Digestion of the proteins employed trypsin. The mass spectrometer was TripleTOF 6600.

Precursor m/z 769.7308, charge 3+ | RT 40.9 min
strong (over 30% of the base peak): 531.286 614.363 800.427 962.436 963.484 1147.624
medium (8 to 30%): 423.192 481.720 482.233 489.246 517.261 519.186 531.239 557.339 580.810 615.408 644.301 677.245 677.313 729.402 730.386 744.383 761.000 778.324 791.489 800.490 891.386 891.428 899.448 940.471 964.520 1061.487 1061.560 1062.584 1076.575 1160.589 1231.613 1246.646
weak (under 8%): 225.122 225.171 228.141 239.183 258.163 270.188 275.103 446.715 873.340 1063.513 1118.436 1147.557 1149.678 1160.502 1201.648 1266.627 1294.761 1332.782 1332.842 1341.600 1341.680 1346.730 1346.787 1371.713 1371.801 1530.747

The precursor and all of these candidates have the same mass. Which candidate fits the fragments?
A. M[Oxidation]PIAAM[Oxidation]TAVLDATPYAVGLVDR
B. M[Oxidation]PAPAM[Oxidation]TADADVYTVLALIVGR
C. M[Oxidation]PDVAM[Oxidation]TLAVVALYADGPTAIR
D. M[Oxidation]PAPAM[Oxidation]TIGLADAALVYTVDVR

The answer is M[Oxidation]PDVAM[Oxidation]TLAVVALYADGPTAIR, option C. The b and y ion matches total 1 for A, 0 for B, 16 for C and 1 for D.

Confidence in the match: secure
Explained peaks:
- y5, 557.339
- y6 +G, 614.363
- y7 +D, 729.402
- y8 +A, 800.427
- y9 +Y, 963.484
- y9^2, 482.233
- y10 +L, 1076.575
- y11 +A, 1147.624
- y12 +V, 1246.646
- b6, 677.245
- b7 +T, 778.324
- b8 +L, 891.386
- b9 +A, 962.436
- b10 +V, 1061.487
- b11 +V, 1160.589
- b12 +A, 1231.613
- y2-H2O, 270.188